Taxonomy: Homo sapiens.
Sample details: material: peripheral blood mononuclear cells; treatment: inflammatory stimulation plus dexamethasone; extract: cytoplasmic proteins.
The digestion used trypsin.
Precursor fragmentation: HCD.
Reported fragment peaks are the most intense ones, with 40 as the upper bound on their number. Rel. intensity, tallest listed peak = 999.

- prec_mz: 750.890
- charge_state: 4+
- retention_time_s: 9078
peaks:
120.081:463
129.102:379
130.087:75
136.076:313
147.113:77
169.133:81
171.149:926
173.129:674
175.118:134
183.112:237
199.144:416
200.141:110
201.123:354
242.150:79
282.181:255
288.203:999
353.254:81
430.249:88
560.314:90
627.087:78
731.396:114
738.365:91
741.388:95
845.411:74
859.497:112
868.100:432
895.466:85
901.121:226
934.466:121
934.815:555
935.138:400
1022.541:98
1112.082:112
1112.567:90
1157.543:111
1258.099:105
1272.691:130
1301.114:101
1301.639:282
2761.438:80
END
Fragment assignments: 175.12 (y1 +R) | 288.20 (y2 +L) | 731.40 (y6) | 859.50 (y7 +K) | 430.25 (y7^2) | 1112.08 (y18^2) | 1301.64 (y21^2 +SEY) | 868.10 (y21^3) | 901.12 (y22^3 +V) | 934.82 (y23^3 +T) | 199.14 (b2 +VV) | 282.18 (b3-H2O) | 171.15 (a2) | 173.13 (internal VT-CO) | 183.11 (internal VT-H2O) | 201.12 (internal VT) | 120.08 (imm(F)) | 136.08 (imm(Y))
Candidate: VVTVSEYYLRPVSQQ(deam)EFDKNTLDLR
Estimated probability: 45%
Could also be: VVTVSEYYLRPVSQ(deam)QEFDKNTLDLR - 40%
The fragments leave the site open.
From protein: G-patch domain and KOW motifs-containing protein (GPKOW, Q92917)